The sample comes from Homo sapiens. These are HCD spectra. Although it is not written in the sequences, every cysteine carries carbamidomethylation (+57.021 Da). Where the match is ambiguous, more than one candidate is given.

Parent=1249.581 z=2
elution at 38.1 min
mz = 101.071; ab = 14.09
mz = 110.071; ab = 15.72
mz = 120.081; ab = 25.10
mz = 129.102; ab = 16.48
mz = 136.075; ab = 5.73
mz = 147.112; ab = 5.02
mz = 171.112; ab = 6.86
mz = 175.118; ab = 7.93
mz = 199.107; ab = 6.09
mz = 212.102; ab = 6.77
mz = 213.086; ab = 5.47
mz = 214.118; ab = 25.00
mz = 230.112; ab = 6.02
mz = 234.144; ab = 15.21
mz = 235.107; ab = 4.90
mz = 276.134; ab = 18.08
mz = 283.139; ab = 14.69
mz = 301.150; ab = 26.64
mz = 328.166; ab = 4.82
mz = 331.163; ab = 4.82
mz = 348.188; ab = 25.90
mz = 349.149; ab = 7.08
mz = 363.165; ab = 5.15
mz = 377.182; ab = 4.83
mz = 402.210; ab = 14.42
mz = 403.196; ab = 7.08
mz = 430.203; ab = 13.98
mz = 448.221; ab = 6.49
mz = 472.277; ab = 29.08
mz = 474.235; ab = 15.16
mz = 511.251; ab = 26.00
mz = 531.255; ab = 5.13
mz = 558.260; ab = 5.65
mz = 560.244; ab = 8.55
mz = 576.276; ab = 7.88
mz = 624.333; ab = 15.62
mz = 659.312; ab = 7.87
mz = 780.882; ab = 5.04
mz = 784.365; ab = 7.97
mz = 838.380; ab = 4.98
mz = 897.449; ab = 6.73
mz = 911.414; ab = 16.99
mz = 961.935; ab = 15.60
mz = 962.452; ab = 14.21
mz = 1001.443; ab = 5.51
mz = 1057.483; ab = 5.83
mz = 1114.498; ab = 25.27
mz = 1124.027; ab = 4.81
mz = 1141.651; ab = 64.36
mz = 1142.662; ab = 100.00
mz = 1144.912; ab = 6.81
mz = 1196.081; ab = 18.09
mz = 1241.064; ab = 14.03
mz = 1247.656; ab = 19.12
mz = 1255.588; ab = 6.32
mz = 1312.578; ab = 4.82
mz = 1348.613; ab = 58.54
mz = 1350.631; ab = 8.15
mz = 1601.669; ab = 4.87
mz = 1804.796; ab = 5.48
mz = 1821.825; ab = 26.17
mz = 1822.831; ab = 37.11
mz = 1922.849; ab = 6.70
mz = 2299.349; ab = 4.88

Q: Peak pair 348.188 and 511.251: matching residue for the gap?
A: The separation is 163.063, consistent with tyrosine (Y) at residue mass 163.063.

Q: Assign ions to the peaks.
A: 147.112 [y1 +K], 234.144 [y2 +S], 348.188 [y3 +N], 511.251 [y4 +Y], 624.333 [y5 +L], 784.365 [y6 +C], 897.449 [y7 +L], 1057.483 [y8 +C], 1114.498 [y9 +G], 1348.613 [y11 +PH], 1821.825 [y15], 911.414 [y15++], 214.118 [b2 +VN], 301.150 [b3 +S], 448.221 [b4 +F], 576.276 [b5 +Q], 129.102 [y1-H2O], 331.163 [y3-NH3], 1804.796 [y15-NH3], 283.139 [b3-H2O], 430.203 [b4-H2O], 558.260 [b5-H2O], 659.312 [b6-H2O], 1241.064 [prec-NH3++], 171.112 [int. TP-CO], 199.107 [int. TP], 212.102 [int. QT-H2O], 230.112 [int. QT], 235.107 [int. SF], 276.134 [int. FQ], 349.149 [int. NSF], 363.165 [int. SFQ], 377.182 [int. FQT], 474.235 [int. FQTP], 101.071 [Imm-Q], 110.071 [Imm-H], 120.081 [Imm-F], 136.075 [Imm-Y], 1822.831 [y15 13C]

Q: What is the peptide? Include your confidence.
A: VNSFQTPTFQPHGCLCLYNSK 99%